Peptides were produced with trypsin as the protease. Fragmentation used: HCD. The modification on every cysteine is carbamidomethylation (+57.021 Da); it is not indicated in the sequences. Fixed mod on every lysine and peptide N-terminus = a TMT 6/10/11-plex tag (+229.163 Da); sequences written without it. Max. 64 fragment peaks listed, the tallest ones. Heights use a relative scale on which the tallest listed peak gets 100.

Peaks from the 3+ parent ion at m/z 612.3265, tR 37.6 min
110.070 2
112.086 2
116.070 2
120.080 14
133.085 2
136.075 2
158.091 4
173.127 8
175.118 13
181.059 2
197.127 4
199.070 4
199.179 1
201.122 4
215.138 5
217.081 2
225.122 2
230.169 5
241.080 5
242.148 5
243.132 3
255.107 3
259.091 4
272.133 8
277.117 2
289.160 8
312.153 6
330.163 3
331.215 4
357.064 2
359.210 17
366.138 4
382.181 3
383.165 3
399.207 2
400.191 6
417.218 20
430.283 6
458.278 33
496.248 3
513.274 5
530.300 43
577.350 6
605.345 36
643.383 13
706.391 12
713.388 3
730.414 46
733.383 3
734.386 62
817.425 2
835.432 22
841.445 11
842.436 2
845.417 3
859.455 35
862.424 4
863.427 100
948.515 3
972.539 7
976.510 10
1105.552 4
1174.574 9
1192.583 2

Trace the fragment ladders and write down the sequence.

In neutral form, the 3+ precursor at m/z 612.3265 has a mass of 1833.958 Da.

y ions, from the C-terminus, starting at water plus a proton (19.018):
y1 175.118: +156.100 = R
y2 289.160: +114.042 = N
y3 417.218: +128.058 = Q
y4 530.300: +113.082 = L/I
y5 643.383: +113.083 = L/I
y6 730.414: +87.031 = S
y7 859.455: +129.041 = E
y8 972.539: +113.084 = L/I
Spacing between the final y ion and MH+: 862.43 = a gap that this step does not resolve

b series, reading in from the N-terminus, initial value a proton (1.007):
b1 359.210: +358.203 = E with the terminal +229.16
b2 458.278: +99.068 = V
b3 605.345: +147.067 = F
b4 734.386: +129.041 = E
b5 863.427: +129.041 = E
b6 976.510: +113.083 = L/I
b7 1105.552: +129.042 = E
b8 1192.583: +87.031 = S

The spectrum is assigned to EVFEEIESILQNR, calculated mass 1833.968 Da. The masses do not tell L from I, so that choice is not read from the ladders.

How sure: 99%
What each peak is:
  112.086 imm(R-NH3)
  120.080 imm(F)
  158.091 y1-NH3
  173.127 internal SI-CO
  175.118 y1
  199.070 internal ES-H2O
  201.122 internal SI
  215.138 internal EI-CO
  217.081 internal ES
  225.122 internal EI-H2O
  230.169 whole tag
  241.080 internal EE-H2O
  242.148 internal LQ
  243.132 internal EI
  259.091 internal EE
  272.133 y2-NH3
  277.117 internal FE
  289.160 y2
  312.153 internal IES-H2O
  330.163 internal IES
  331.215 a1
  359.210 b1
  399.207 y3-H2O
  400.191 y3-NH3
  417.218 y3
  430.283 a2
  458.278 b2
  513.274 y4-NH3
  530.300 y4
  577.350 a3
  605.345 b3
  643.383 y5
  706.391 a4
  713.388 y6-NH3
  730.414 y6
  734.386 b4
  835.432 a5
  841.445 y7-H2O
  842.436 y7-NH3
  845.417 b5-H2O
  859.455 y7
  863.427 b5
  948.515 a6
  972.539 y8
  976.510 b6
  1105.552 b7
  1174.574 b8-H2O
  1192.583 b8